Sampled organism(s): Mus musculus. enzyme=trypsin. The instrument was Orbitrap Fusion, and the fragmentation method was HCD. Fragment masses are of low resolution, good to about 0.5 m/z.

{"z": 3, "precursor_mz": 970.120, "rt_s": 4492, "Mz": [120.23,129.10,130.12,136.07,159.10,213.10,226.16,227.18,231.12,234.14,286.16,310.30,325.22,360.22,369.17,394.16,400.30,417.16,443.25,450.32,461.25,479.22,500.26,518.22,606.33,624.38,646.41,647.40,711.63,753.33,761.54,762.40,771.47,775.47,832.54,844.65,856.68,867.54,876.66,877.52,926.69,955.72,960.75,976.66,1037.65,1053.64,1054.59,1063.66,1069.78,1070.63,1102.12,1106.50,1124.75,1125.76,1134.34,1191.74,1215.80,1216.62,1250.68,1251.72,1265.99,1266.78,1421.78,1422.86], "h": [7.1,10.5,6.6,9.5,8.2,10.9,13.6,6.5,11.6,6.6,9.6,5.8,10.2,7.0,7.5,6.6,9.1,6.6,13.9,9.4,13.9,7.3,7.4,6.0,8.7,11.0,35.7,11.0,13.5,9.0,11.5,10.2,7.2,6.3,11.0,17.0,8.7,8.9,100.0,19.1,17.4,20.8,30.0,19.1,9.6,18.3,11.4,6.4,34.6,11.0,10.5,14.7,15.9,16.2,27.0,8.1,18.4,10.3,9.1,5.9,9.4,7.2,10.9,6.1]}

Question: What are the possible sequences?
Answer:
- ETFTYEWTVPKEM(+15.99)GPTYADPVCLSK	0.99

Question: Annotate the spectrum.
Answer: 876.66: y16²⁺, 646.41: y6, 1069.78: y19²⁺, 1134.34: y20²⁺, 976.66: y18²⁺, 1215.80: y21²⁺, 844.65: y22³⁺, 461.25: b4-H2O, 231.12: b2, 761.54: y7, 624.38: b5-H2O, 647.40: y6 M+1, 832.54: y8, 213.10: b2-H2O, 129.10: y1-H2O, 136.07: imm(Y), 450.32: y4, 1265.99: y22²⁺, 1250.68: y12, 753.33: b6-H2O, 867.54: y16-H2O²⁺, 159.10: imm(W), 479.22: b4, 771.47: b6, 120.23: imm(F), 360.22: b3-H2O, 234.14: y2, 1251.72: y12 M+1

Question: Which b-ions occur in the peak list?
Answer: b2, b4 and b6.